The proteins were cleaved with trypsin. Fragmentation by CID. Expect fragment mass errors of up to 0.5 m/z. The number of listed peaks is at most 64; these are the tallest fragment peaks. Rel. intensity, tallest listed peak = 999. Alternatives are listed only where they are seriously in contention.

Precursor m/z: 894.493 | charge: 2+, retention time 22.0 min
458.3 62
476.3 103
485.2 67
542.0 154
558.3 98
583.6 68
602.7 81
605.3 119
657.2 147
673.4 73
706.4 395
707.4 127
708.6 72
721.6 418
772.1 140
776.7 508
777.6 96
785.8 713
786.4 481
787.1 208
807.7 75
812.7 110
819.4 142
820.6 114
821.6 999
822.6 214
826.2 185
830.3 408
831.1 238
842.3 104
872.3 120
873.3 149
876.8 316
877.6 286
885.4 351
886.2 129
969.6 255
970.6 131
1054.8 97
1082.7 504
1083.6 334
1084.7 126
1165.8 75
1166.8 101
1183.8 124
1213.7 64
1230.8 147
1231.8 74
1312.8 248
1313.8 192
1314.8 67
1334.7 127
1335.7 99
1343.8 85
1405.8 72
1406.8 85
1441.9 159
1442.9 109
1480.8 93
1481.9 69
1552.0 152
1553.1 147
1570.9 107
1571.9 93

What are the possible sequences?
1. HVAHLARLAITEEEAK [99%]

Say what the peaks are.
b15²⁺ 821.6, y14²⁺ 776.7, b10 1082.7, b13²⁺ 721.6, y6 706.4, precursor-H2O²⁺ 885.4, b10 isotope 1083.6, b9 969.6, b12 1312.8, b12 isotope 1313.8, y15²⁺ 826.2, b13 1441.9, b10²⁺ 542.0, y14 1552.0, y14 isotope 1553.1, y11 1230.8, y7 819.4, b9 isotope 970.6, y6 isotope 707.4, b11 1183.8, y5 605.3, b13 isotope 1442.9, b14 1570.9, y4 476.3, b5 558.3, y13 1480.8, b14 isotope 1571.9, y12 1343.8, b11-H2O 1165.8, y11 isotope 1231.8, y13 isotope 1481.9, b11-H2O²⁺ 583.6, b9²⁺ 485.2, y11-NH3 1213.7, y4-H2O 458.3

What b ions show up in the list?
b5, b9, b10, b11, b12, b13, b14 and b15.

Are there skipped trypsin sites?
The sequence shows 1: after R7.